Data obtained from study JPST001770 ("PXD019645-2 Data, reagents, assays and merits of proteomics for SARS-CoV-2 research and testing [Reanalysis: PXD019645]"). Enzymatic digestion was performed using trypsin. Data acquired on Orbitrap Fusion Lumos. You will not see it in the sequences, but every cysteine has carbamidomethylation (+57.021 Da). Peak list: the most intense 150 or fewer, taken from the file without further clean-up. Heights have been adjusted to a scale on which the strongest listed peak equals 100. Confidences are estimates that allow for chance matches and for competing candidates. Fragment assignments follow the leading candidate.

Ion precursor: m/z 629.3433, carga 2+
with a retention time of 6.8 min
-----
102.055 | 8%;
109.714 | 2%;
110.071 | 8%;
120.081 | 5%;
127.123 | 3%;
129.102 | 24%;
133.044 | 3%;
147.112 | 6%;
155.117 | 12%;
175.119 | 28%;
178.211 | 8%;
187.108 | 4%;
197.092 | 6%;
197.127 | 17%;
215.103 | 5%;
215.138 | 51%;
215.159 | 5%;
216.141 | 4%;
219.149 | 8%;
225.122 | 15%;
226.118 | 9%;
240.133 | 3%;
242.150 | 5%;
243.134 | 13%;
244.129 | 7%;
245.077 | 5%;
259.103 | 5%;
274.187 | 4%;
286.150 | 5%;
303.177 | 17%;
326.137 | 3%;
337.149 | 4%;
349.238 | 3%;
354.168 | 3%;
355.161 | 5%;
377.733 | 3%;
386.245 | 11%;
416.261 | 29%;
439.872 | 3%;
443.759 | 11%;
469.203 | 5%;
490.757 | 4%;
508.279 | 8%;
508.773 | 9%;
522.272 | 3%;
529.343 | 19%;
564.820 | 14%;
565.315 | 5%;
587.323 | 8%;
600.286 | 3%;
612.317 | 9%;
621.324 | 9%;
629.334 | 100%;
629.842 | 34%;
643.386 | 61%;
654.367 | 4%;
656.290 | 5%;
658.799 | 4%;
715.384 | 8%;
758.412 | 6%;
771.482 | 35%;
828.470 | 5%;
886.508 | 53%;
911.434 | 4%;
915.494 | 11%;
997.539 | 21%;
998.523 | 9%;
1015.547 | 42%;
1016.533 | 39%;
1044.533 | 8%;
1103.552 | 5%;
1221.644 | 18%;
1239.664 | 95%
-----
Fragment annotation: 175.119 y1 | 303.177 y2 | 416.261 y3 | 529.343 y4 | 643.386 y5 | 771.482 y6 | 386.245 y6(2+) | 886.508 y7 | 443.759 y7(2+) | 1015.547 y8 | 508.279 y8(2+) | 564.820 y9(2+) | 243.134 b2 | 286.150 y2-NH3 | 377.733 y6-NH3(2+) | 997.539 y8-H2O | 998.523 y8-NH3 | 225.122 b2-H2O | 354.168 b3-H2O | 102.055 a1 | 215.138 a2 | 242.150 int(LQ) | 244.129 int(DK) | 245.077 int(ED) | 216.141 a2 isotope
Putative peptide: ELEDKNILQR - very high, 99%
Mods: none
Precursor error: -0.3 ppm
Matched intensity: 46%
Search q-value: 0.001
Neutral mass: 1256.672 Da